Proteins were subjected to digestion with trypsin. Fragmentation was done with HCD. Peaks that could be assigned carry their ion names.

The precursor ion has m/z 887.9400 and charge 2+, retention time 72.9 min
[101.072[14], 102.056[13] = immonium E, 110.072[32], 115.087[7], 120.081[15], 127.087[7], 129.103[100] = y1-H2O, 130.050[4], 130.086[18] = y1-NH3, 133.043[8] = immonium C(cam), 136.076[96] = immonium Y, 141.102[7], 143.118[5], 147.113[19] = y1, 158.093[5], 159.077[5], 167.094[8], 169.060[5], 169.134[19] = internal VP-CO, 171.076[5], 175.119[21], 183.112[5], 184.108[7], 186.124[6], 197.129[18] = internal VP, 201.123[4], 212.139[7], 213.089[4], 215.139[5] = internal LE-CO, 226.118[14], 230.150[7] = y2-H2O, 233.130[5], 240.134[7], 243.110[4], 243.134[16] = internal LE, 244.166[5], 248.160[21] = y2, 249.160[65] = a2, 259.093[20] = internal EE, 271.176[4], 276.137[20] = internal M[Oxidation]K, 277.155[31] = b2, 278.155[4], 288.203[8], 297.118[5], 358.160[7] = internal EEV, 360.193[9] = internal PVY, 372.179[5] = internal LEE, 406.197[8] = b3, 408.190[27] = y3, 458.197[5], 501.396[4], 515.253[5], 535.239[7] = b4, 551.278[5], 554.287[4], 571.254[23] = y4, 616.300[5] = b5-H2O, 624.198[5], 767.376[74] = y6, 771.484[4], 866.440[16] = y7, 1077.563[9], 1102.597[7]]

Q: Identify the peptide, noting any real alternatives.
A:
- YLEEVM[Oxidation]KVPVYC[Carbamidomethyl]TK (very high, 99%)

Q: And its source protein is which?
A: Phosphoacetylglucosamine mutase (PGM3, O95394), residues 337 to 350.

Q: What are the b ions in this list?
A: b2, b3 and b4.